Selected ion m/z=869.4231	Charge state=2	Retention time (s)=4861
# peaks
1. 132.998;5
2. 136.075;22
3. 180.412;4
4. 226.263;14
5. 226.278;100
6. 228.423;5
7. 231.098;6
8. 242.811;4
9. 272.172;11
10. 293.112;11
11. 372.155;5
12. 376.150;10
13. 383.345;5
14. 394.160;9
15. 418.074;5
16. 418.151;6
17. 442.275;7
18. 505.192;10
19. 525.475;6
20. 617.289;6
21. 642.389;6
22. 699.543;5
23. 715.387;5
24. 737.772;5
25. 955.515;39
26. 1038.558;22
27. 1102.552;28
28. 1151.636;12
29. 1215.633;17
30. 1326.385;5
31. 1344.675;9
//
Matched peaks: y2 = 272.172, y4 = 442.275, y6 = 642.389, y9 = 955.515, y10 = 1102.552, y11 = 1215.633, y12 = 1344.675, b2 = 231.098, b3 = 394.160, y10-CH4SO = 1038.558, y11-CH4SO = 1151.636, b3-H2O = 376.150, b4-H2O = 505.192, int(YE) = 293.112, Imm-Y = 136.075
Peptide: ETYEIM(+15.99)SPESIGLPR (firm)
Modified residues: oxidation on M6
Molecular formula: C75H120N18O27S
Monoisotopic mass: 1736.8291 Da
Precursor error: +1.5 ppm
Matched intensity: 54%
Backbone bonds with an ion: 8 of 14
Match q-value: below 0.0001
From protein: 2-isopropylmalate synthase (CHLRE_06g258733v5, A0A2K3DMI3)
Protein positions: 258-272
Species: Chlamydomonas reinhardtii
Order taken from the database: E1-T2, S7-E9, S10-I11, G12-L13, P14-R15

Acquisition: Species listed for the study: Synechocystis sp. PCC 6803 and Chlamydomonas reinhardtii. Sample details: extract: co-immunoprecipitation eluate, in-gel trypsin digest. The protease here was trypsin. Fragmentation: HCD.